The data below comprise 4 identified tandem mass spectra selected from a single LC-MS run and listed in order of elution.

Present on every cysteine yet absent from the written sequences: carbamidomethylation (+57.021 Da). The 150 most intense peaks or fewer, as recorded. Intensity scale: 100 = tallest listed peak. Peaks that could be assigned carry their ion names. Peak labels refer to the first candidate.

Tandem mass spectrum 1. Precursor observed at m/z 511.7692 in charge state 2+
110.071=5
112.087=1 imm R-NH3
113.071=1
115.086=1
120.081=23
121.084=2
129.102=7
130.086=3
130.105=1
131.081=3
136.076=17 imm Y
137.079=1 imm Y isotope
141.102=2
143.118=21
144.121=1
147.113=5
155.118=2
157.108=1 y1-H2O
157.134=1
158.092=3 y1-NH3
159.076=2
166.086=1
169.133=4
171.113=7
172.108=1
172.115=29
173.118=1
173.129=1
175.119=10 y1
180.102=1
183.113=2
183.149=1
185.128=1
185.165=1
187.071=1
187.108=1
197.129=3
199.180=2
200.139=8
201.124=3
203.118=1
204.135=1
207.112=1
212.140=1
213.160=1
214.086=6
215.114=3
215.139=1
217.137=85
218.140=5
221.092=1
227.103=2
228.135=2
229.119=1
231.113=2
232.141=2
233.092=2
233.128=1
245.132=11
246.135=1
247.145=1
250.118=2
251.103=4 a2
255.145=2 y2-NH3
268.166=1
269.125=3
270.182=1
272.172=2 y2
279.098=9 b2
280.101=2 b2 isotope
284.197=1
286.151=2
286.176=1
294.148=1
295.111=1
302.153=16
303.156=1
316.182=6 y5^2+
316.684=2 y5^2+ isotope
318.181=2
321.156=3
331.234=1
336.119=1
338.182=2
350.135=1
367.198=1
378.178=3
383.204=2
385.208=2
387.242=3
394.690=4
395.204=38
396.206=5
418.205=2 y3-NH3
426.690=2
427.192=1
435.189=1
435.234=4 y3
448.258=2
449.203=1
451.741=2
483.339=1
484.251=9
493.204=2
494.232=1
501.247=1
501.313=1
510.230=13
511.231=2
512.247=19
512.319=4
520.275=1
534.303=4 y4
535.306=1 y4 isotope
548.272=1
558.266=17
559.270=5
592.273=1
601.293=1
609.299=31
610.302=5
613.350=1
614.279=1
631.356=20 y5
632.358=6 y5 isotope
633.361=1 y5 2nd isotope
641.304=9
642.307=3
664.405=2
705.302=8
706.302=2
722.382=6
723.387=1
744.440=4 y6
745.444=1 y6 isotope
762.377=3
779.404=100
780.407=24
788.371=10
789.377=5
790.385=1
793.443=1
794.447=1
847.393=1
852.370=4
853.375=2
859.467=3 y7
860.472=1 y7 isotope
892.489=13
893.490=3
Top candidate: YDLPVYPR
Confidence: 0.90
Elemental formula: C49H71N11O13 | Share of listed intensity explained: 13% | Bonds covered: 7 of 7
Another precursor seems to contribute: GLFM(ox)GYYR (2+), giving 171.113 is b2, 318.181 is b3, 338.182 is y2, 501.247 is y3, 558.266 is y4, 705.302 is y5, 852.370 is y6

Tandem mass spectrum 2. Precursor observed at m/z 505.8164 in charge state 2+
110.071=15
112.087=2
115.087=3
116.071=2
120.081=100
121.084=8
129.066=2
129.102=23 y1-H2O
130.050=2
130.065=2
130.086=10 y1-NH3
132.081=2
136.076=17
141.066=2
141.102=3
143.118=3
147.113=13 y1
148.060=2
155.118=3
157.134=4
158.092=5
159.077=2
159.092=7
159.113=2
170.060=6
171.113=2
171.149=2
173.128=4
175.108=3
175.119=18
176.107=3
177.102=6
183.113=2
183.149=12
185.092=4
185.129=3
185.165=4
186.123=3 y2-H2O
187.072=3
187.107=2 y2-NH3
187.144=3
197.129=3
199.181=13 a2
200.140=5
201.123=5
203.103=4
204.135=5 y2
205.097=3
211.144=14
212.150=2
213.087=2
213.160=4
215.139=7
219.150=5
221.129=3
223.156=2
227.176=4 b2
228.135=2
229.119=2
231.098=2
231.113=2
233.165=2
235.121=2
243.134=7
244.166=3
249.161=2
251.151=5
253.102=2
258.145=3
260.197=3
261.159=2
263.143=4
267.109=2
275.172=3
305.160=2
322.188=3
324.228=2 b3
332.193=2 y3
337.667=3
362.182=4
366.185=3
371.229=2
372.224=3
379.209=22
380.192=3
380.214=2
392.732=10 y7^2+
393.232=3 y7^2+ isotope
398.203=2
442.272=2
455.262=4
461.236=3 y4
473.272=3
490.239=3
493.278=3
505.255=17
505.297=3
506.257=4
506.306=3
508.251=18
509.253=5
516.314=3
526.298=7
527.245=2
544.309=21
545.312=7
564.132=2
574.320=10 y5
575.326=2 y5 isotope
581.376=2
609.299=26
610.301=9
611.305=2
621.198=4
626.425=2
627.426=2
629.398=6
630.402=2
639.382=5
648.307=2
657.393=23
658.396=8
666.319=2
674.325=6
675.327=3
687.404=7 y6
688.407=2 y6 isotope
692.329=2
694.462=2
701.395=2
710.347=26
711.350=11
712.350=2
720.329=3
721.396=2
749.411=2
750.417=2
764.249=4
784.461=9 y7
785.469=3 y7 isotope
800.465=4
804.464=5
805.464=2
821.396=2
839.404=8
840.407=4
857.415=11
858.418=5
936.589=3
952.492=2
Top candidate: LLPLIEQGK
Confidence: 0.90
Elemental formula: C47H83N11O13 | Share of listed intensity explained: 15% | Bonds covered: 7 of 8
Another precursor seems to contribute: SGLLIHELE (2+), giving 148.060 is y1, 258.145 is b3, 371.229 is b4, 527.245 is y4, 750.417 is b7

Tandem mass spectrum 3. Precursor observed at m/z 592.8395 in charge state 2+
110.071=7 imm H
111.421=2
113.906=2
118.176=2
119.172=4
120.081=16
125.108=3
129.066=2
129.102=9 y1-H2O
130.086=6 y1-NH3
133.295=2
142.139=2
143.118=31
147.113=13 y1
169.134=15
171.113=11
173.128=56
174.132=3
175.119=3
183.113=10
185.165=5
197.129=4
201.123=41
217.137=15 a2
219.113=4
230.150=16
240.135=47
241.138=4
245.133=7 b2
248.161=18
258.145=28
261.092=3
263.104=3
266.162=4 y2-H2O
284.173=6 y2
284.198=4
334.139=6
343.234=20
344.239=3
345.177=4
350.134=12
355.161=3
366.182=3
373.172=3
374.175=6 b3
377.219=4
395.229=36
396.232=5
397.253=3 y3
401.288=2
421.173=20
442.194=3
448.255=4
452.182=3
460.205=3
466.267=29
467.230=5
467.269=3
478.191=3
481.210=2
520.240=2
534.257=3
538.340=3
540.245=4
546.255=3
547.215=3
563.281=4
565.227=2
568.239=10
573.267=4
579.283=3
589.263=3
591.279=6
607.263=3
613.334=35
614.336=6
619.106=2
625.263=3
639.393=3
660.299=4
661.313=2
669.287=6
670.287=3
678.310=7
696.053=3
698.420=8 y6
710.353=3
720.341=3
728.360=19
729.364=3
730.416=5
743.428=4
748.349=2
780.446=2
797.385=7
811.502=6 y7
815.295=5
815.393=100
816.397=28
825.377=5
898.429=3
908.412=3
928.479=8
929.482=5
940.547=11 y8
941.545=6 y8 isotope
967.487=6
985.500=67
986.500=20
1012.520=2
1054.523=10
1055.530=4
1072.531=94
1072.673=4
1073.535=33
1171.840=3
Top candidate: LMEITSLLHK
Confidence: 0.90
Elemental formula: C53H93N13O15S | Share of listed intensity explained: 9% | Bonds covered: 6 of 9
Another precursor seems to contribute: ISGISDFAFTK (2+), giving 201.123 is b2, 248.161 is y2, 258.145 is b3, 395.229 is y3, 466.267 is y4, 613.334 is y5, 728.360 is y6, 815.393 is y7, 928.479 is y8, 985.500 is y9, 1072.531 is y10

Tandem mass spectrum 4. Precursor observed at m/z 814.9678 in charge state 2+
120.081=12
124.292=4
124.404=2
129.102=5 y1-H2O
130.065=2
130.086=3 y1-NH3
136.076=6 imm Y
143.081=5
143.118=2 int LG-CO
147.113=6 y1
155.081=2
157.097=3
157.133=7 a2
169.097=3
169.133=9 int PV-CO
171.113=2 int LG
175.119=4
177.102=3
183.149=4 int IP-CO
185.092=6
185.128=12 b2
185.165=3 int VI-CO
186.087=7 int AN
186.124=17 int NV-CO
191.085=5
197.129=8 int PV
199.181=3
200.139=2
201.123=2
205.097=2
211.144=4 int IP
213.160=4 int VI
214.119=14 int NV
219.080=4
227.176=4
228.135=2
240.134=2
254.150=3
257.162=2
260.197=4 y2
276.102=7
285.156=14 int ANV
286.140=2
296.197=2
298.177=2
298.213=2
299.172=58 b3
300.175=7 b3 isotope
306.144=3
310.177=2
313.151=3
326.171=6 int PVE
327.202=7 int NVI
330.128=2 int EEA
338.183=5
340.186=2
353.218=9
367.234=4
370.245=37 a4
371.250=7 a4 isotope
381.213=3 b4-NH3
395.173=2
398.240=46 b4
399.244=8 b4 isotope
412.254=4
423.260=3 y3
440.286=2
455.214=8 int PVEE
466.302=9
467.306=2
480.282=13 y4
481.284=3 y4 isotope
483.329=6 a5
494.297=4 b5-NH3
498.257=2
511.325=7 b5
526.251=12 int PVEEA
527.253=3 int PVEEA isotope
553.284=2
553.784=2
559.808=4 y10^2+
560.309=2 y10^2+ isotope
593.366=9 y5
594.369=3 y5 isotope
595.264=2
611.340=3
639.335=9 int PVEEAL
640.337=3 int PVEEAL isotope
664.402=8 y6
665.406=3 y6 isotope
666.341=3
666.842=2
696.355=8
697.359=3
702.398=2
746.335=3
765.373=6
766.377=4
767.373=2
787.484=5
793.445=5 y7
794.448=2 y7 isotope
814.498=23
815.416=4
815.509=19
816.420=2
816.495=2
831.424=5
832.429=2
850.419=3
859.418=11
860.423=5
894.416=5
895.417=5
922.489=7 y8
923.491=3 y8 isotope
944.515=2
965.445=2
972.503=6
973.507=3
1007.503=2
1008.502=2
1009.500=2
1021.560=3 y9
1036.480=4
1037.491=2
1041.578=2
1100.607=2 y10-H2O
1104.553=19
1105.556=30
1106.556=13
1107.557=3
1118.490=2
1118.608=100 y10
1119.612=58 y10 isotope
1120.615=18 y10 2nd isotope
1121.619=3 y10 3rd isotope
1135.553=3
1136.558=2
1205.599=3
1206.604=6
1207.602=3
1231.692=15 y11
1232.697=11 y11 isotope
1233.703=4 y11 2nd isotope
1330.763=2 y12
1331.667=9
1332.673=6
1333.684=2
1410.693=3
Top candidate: LANVIPVEEALGYLK
Confidence: 0.99
Elemental formula: C76H125N17O22 | Share of listed intensity explained: 62% | Bonds covered: 13 of 14

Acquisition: Cleaved with trypsin. Note that the data were acquired on Orbitrap Exploris 480 with HCD fragmentation.